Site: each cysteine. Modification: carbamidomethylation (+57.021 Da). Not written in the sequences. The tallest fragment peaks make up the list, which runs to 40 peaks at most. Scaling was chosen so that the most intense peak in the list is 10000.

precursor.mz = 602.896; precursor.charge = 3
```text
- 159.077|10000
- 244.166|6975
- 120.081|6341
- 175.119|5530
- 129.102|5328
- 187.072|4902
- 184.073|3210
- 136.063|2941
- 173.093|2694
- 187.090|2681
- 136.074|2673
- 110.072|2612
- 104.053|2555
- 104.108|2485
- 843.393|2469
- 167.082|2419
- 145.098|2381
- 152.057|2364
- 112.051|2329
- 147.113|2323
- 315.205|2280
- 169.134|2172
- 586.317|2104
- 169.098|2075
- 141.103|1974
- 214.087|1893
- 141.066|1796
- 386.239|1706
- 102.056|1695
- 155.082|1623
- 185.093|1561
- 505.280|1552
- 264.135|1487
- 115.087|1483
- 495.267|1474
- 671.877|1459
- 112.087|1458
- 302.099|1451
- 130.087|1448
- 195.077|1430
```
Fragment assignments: 147.113: y1 +K, 244.166: y2 +P, 315.205: y3 +A, 386.239: y4 +A, 187.072: b2 +DA, 302.099: b3 +D, 129.102: y1-18, 130.087: y1-17, 159.077: a2, 102.056: imm. E, 104.053: imm. M, 120.081: imm. F
Leading candidate: DADAFM[+15.9949]ES[+79.9663]DDEVAAPK, 90%
PTMs: oxidation on M6 and phosphorylation on S8; Formula: C71H108N17O34PS; Intensity explained: 43%; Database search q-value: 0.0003; Species: Neurospora crassa; Stretches of unproven order: D1-A2, A4-V12

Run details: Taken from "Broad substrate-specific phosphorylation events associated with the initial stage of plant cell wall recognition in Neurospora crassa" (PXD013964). Sample from Neurospora crassa. Conditions of this sample: strain: FGSC 2489; genotype: wild type; medium: Vogel's salts, pre-grown on 2% sucrose; treatment: cellobiose; dose: 0.5%; time: 2 minute; extract: IMAC phosphopeptide enrichment. Digestion protease: trypsin. For these measurements the instrument was Q Exactive.